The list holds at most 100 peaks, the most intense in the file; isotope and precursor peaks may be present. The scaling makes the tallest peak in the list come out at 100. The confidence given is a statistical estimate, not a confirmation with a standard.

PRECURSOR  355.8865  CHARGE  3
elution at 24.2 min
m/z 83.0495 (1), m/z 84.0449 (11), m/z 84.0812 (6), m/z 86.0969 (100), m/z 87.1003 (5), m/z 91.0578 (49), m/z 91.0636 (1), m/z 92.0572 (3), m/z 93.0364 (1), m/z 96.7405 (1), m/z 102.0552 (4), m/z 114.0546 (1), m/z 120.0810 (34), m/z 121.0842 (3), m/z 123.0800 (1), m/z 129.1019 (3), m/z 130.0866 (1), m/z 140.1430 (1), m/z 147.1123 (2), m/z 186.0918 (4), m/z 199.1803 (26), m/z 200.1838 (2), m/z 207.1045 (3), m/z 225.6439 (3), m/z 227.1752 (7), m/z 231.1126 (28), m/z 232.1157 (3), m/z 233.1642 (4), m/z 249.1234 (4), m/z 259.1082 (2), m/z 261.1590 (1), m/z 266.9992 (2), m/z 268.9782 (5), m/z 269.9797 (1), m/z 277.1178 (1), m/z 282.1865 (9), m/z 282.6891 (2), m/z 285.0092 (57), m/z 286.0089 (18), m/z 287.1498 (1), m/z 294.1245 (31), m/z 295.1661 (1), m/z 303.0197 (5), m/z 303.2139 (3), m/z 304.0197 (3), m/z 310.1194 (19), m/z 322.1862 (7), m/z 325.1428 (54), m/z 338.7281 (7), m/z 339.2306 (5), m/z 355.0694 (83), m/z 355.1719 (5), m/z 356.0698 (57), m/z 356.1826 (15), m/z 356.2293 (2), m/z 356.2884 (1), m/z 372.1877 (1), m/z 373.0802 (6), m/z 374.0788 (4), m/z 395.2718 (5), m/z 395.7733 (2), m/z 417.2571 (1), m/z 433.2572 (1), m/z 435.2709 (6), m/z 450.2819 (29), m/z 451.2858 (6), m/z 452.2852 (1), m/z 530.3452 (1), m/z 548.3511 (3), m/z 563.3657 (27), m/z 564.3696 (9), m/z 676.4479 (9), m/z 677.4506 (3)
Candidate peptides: {"EFLLIFRK": "99%"}
Modifications: none | Calculated mass: 1064.6383 Da | Mass error: -0.5 ppm | Source protein: EF-hand domain-containing protein D2 (EFHD2, Q96C19) | Position in protein: 152-159 | Organism: Homo sapiens | Order not shown by the fragments: E1-F2
Annotation: 84.0449 = immonium E-H2O, 84.0812 = immonium K-NH3, 86.0969 = immonium L/I, 87.1003 = immonium L/I M+1, 102.0552 = a1, 120.0810 = immonium F, 121.0842 = immonium F M+1, 129.1019 = y1-H2O, 130.0866 = y1-NH3, 147.1123 = y1, 225.6439 = y3++, 249.1234 = a2, 259.1082 = b2-H2O, 277.1178 = b2, 282.1865 = y4++, 282.6891 = y4++ M+1, 303.2139 = y2, 338.7281 = y5++, 339.2306 = y5++ M+1, 372.1877 = b3-H2O, 395.2718 = y6++, 395.7733 = y6++ M+1, 417.2571 = int(IFR), 433.2572 = y3-NH3, 450.2819 = y3, 451.2858 = y3 M+1, 452.2852 = y3 M+2, 530.3452 = int(LIFR), 563.3657 = y4, 564.3696 = y4 M+1, 676.4479 = y5, 677.4506 = y5 M+1

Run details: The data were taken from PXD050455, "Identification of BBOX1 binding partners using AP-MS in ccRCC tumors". Species: Homo sapiens. Sample details: material: cell-derived xenograft tumor; extract: HA-agarose immunoprecipitate, tryptic digest. Proteins were subjected to digestion with trypsin. How were the spectra acquired? On Q Exactive HF, using HCD.